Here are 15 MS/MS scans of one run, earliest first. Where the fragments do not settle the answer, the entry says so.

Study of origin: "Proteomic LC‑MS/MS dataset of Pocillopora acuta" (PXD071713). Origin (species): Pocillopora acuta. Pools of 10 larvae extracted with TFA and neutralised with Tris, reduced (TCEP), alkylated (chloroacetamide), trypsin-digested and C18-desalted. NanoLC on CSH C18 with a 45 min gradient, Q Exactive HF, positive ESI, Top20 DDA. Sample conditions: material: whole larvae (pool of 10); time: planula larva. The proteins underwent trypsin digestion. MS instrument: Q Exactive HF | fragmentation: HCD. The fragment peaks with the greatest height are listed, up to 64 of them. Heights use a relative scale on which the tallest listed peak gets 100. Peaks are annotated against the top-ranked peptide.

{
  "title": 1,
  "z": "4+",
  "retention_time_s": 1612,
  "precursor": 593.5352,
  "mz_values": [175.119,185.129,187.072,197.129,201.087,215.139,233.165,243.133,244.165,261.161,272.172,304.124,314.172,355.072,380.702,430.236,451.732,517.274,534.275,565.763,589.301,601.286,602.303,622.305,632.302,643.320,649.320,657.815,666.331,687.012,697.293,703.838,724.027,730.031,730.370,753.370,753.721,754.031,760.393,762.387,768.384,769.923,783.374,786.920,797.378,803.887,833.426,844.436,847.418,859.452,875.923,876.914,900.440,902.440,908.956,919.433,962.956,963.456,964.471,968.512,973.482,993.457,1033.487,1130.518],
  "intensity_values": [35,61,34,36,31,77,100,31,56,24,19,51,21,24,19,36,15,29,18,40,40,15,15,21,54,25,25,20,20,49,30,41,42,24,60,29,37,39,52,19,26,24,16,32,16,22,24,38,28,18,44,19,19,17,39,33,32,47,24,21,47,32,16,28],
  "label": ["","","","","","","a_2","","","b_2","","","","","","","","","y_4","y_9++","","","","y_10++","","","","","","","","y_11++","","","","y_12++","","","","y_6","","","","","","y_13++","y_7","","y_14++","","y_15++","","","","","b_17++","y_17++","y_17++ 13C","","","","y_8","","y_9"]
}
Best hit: FLGESSGSTVYLHC(cam)AVEAC(cam)RK, very strong, 99%
Mass error: +0.9 ppm | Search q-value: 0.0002 | Measured neutral mass: 2370.112 Da
Likely also present: LAELEEDLKQTQDVKDNVER, 4+, precursor 593.80. Ions: 175.119 [y_1], 185.129 [b_2], 314.172 [b_3], 517.274 [y_4], 632.302 [y_5], 760.393 [y_6]

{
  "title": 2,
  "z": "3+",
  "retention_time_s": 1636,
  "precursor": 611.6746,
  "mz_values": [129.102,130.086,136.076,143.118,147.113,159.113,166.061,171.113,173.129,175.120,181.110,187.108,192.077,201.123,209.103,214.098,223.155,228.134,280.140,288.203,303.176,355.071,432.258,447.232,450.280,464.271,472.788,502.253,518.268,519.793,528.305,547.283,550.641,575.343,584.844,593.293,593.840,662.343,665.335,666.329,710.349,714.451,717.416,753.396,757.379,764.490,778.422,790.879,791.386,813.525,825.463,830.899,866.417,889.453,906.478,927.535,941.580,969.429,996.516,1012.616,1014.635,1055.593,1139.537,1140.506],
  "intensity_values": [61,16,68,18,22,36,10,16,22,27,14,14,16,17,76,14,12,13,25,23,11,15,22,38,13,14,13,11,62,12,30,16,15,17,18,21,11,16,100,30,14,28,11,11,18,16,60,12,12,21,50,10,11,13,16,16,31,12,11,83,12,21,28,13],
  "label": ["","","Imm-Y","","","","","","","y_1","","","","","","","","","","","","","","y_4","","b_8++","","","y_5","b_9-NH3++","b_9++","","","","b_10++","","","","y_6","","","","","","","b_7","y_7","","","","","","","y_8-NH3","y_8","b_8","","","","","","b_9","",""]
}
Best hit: IKRPPTAYQLFASANR, strong, 90%
Mass error: -2.0 ppm | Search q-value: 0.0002 | Measured neutral mass: 1832.002 Da
Likely also present: VAGIDHVGLGSDYDGVTR, 3+, precursor 610.97. Ions: 171.113 [b_2], 228.134 [b_3], 432.258 [y_4], 547.283 [y_5], 710.349 [y_6], 969.429 [y_9], 1139.537 [y_11]

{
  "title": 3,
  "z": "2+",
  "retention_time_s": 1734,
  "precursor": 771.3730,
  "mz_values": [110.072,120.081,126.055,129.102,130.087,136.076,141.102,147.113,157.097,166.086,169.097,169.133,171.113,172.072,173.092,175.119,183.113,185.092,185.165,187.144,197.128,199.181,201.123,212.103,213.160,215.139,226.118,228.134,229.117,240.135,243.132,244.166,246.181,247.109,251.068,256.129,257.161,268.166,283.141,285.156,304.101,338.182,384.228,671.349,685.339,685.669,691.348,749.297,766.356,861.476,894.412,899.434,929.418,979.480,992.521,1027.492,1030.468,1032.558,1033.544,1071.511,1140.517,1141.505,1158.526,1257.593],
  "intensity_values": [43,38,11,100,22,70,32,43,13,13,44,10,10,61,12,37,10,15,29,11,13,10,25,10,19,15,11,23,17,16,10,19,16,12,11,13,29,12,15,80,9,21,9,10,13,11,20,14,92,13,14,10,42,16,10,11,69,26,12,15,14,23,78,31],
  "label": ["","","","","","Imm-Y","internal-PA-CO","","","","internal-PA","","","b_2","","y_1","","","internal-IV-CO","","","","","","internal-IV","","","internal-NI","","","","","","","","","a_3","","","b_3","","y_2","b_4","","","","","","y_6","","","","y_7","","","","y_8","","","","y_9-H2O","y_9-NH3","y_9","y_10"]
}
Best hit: GNIVQTYPAMEYR, very strong, 99%
Mass error: -1.9 ppm | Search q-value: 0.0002 | Measured neutral mass: 1540.731 Da

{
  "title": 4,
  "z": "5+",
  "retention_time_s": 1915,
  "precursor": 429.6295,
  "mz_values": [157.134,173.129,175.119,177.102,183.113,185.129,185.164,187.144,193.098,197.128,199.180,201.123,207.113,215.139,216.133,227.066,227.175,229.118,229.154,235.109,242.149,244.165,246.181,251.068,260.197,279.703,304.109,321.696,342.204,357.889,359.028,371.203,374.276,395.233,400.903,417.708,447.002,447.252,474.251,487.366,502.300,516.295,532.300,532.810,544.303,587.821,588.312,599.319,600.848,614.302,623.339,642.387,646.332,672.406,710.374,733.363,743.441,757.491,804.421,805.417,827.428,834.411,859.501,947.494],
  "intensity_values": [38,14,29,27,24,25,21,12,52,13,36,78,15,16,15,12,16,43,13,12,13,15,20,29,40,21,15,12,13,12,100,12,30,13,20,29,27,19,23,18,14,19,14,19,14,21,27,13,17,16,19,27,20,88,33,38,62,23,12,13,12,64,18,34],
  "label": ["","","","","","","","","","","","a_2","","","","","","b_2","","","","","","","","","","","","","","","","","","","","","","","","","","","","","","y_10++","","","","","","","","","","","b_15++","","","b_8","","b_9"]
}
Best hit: LDVSNAFSILPNAHQFDKK, weak, 60%
Measured neutral mass: 2143.111 Da

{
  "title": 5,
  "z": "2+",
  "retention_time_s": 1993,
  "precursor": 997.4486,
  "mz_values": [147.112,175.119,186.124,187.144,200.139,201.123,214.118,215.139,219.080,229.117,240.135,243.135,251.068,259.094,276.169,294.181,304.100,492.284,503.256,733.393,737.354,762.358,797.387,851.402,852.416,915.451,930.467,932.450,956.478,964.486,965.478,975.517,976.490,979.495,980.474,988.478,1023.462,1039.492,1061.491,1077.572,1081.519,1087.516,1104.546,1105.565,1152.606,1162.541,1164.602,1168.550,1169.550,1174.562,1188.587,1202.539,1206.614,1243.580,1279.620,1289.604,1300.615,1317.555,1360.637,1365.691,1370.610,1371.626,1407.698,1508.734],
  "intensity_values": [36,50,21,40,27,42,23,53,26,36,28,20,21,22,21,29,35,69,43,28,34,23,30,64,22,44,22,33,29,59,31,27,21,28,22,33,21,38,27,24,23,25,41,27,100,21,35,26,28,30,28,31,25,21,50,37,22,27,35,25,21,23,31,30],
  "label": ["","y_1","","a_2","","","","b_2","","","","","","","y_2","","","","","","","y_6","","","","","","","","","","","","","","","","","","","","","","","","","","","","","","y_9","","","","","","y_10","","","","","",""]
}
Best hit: TLVDTFDYNYHDSFTR, strong, 90%
Mass error: -1.4 ppm | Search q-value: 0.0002 | Measured neutral mass: 1992.883 Da

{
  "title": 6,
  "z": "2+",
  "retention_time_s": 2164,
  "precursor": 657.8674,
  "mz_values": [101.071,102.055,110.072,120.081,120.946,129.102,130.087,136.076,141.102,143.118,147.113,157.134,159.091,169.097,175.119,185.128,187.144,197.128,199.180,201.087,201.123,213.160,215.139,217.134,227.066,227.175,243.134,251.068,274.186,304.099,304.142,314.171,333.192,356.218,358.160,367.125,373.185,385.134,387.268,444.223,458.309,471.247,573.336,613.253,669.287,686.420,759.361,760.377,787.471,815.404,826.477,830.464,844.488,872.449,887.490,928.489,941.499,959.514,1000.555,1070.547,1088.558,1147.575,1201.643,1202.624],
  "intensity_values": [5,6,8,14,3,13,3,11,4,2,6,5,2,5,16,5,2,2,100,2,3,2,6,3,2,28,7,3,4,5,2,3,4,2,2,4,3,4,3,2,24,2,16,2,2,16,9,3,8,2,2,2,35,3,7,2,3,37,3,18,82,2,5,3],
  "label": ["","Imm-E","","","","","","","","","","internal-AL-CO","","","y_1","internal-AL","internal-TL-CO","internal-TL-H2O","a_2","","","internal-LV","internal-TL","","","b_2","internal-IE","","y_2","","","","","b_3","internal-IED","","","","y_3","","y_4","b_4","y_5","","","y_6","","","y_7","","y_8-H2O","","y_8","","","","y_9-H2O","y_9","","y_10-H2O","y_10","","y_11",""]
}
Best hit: LIEDGTLDALVR, very strong, 99%
Mass error: +0.9 ppm | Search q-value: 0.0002 | Measured neutral mass: 1313.720 Da

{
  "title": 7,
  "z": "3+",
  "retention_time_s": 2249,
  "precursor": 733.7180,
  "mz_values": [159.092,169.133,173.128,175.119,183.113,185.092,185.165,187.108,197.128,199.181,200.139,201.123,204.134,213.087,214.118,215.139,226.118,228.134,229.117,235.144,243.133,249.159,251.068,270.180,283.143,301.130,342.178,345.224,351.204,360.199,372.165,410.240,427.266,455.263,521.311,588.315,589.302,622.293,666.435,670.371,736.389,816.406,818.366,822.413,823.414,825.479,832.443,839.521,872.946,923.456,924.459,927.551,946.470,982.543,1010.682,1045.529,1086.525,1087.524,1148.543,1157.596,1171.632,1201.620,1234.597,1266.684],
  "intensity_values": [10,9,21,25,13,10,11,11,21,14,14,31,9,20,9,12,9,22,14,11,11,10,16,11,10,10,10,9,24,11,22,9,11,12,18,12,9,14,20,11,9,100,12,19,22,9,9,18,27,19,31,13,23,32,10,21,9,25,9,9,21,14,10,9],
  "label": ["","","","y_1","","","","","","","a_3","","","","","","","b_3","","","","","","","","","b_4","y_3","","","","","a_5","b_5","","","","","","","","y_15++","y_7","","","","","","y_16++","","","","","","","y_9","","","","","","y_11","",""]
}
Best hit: AGVNIIPGFEGVVKNDEDAVR, very strong, 99%
Mass error: -0.4 ppm | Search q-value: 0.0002 | Measured neutral mass: 2198.132 Da

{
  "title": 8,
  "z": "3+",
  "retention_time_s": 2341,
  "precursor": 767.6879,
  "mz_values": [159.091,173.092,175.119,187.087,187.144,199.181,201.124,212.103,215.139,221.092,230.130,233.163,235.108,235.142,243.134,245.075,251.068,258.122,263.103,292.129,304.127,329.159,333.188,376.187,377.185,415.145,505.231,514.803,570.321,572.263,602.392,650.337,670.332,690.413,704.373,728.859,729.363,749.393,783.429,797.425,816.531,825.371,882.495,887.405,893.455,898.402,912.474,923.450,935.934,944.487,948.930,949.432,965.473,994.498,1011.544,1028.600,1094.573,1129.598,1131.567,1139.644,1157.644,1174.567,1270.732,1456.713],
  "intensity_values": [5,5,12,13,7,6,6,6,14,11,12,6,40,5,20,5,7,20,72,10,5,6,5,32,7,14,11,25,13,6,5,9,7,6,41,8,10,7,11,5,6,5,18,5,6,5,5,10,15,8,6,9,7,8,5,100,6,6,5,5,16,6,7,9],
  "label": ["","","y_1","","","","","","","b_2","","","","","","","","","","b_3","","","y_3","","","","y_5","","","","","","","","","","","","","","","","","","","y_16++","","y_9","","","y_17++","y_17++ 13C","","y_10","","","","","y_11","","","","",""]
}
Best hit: YGALTFIDEC(cam)HATGFLGDTGR, strong, 90%
Mass error: -4.9 ppm | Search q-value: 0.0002 | Measured neutral mass: 2300.042 Da
Likely also present: DFLEPDTIKDLVK, 2+, precursor 766.92. Ions: 263.103 [b_2], 376.187 [b_3], 1028.600 [y_9], 1157.644 [y_10], 1174.567 [b_10], 1270.732 [y_11]

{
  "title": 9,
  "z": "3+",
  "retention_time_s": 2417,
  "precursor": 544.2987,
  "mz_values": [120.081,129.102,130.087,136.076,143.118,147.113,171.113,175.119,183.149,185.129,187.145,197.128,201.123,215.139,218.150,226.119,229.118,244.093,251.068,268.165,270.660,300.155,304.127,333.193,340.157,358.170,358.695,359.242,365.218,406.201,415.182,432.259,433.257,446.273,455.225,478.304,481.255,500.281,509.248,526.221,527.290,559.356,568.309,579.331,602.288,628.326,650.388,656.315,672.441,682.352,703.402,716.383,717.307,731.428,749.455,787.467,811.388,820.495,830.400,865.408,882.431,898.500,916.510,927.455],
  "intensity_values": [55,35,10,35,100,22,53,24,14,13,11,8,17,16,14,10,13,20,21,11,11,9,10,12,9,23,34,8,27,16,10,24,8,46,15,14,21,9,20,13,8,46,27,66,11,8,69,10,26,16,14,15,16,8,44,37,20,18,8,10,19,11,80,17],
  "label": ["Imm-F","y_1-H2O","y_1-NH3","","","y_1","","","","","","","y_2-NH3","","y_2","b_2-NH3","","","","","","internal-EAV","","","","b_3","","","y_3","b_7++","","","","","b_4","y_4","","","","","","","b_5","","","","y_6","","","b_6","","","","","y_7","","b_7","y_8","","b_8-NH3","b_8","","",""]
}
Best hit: NKDPINEAVATLFAK, very strong, 99%
Mass error: +1.0 ppm | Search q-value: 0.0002 | Measured neutral mass: 1629.874 Da

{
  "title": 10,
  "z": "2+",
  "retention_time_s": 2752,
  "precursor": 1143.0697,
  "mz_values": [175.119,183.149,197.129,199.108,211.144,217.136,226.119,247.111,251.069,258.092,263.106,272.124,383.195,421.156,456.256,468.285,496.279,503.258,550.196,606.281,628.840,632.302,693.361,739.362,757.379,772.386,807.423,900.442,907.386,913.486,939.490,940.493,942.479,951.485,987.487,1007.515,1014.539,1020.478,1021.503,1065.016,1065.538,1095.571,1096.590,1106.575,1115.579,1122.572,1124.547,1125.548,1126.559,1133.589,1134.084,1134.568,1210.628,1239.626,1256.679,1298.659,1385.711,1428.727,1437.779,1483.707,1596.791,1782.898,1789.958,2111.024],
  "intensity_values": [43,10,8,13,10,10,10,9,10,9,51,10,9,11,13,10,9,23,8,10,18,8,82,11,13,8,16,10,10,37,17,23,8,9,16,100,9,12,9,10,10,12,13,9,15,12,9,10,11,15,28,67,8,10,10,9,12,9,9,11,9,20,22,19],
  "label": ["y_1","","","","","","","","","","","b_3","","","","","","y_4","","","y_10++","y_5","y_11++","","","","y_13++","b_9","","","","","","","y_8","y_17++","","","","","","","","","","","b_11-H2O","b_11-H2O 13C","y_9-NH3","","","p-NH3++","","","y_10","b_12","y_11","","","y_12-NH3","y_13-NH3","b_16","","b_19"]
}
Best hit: VGDIASELDELRNQLEQAER, strong, 90%
Mass error: -2.0 ppm | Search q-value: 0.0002 | Measured neutral mass: 2284.125 Da

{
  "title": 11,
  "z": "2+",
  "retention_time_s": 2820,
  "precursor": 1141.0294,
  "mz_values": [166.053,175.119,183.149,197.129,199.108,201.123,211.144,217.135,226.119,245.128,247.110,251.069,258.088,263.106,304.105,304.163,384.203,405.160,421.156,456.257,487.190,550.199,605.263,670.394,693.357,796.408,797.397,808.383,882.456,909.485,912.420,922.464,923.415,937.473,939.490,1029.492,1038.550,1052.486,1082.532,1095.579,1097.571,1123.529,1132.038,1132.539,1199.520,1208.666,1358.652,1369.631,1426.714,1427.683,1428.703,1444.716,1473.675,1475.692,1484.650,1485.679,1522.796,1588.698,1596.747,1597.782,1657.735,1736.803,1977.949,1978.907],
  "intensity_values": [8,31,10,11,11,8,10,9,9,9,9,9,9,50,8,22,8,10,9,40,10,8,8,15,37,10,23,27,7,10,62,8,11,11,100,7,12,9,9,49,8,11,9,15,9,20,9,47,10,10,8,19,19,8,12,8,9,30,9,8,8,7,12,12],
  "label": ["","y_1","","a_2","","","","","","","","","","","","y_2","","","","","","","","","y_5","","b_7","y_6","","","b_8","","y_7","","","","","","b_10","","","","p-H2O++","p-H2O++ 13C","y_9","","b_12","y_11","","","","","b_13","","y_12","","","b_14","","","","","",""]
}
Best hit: (pyro)-QLPFRGDDGIFEDDFIEER, strong, 90%
Mass error: +4.7 ppm | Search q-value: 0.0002 | Measured neutral mass: 2280.044 Da

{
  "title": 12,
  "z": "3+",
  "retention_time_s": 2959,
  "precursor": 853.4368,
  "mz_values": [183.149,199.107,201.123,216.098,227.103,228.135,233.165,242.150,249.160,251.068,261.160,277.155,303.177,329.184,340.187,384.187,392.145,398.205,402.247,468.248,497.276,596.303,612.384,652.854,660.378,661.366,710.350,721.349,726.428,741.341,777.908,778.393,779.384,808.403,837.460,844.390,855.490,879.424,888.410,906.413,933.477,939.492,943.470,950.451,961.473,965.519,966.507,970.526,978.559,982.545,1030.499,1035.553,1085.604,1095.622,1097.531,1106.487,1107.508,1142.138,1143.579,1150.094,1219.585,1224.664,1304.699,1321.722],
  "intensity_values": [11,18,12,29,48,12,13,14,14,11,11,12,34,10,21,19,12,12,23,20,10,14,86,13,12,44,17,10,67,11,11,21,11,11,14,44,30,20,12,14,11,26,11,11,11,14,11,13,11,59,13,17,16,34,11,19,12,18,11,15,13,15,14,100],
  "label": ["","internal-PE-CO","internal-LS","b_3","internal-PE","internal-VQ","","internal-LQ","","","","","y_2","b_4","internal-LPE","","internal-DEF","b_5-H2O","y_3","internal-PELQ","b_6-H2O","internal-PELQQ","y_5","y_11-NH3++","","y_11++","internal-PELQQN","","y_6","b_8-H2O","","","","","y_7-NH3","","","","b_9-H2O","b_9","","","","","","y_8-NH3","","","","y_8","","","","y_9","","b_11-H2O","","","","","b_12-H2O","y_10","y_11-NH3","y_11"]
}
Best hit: SGALSVDEFMSLPELQQNPLVQR, very strong, 99%
Mass error: +1.5 ppm | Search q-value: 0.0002 | Measured neutral mass: 2557.289 Da

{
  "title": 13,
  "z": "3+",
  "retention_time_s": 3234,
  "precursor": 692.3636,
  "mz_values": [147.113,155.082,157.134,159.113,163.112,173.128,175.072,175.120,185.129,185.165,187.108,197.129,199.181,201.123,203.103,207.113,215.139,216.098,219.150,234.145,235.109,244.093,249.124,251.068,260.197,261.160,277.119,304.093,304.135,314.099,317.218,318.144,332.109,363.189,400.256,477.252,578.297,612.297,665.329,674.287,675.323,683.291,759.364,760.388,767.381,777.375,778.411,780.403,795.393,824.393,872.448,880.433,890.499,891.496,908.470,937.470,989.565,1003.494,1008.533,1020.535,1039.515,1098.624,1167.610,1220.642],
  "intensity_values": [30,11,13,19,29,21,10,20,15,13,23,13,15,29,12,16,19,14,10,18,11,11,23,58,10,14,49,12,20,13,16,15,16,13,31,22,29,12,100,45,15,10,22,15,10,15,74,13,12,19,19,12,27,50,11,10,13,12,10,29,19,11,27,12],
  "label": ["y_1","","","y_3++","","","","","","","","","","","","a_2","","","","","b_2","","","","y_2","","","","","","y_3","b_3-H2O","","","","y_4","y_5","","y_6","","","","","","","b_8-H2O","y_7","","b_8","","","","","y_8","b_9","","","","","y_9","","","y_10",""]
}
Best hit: FSTVTTSAIFELLSTC(cam)GIK, very strong, 99%
Mass error: +1.6 ppm | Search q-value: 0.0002 | Measured neutral mass: 2074.069 Da

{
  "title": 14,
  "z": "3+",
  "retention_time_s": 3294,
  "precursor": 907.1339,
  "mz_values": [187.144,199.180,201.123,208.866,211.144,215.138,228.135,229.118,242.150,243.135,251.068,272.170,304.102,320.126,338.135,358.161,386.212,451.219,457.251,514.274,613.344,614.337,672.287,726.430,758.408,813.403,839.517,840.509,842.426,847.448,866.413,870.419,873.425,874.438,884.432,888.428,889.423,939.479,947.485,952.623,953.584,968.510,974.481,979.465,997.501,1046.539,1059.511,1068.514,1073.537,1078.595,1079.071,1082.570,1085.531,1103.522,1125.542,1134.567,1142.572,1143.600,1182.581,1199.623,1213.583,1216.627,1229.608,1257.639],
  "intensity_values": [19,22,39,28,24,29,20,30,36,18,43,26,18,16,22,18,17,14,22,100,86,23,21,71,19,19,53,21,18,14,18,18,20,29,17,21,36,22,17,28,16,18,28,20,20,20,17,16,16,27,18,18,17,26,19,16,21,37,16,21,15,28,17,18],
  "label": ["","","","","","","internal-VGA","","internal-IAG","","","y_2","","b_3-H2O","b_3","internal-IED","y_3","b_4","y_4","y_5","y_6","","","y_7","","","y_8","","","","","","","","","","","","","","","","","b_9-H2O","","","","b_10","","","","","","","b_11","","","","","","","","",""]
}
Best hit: SSYIMNSTIAGIEDADVLLIVGANPR, strong, 90%
Mass error: -3.7 ppm | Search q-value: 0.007 | Measured neutral mass: 2718.380 Da

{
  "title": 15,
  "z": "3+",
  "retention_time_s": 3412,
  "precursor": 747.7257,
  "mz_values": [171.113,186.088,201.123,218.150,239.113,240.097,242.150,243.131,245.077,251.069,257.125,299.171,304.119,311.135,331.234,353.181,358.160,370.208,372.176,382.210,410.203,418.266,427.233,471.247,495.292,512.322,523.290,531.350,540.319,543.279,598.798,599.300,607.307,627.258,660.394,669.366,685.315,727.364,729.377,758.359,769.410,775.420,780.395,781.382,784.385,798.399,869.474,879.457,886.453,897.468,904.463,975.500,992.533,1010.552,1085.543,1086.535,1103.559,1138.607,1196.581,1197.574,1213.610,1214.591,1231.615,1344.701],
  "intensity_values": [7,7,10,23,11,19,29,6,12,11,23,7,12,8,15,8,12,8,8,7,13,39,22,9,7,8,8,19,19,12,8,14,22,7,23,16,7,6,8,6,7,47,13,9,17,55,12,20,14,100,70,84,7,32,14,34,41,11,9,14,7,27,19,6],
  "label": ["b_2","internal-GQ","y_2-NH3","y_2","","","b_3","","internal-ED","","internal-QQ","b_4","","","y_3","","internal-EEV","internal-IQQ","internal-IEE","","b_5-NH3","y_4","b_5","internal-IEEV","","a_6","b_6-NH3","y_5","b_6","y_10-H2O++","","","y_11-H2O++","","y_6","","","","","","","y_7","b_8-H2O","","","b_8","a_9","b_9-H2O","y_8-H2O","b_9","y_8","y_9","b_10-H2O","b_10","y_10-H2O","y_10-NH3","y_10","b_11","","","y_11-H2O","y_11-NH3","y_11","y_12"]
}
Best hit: LGAGQIEEVIQQAEDELSLAK, very strong, 99%
Mass error: +0.7 ppm | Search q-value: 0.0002 | Measured neutral mass: 2240.155 Da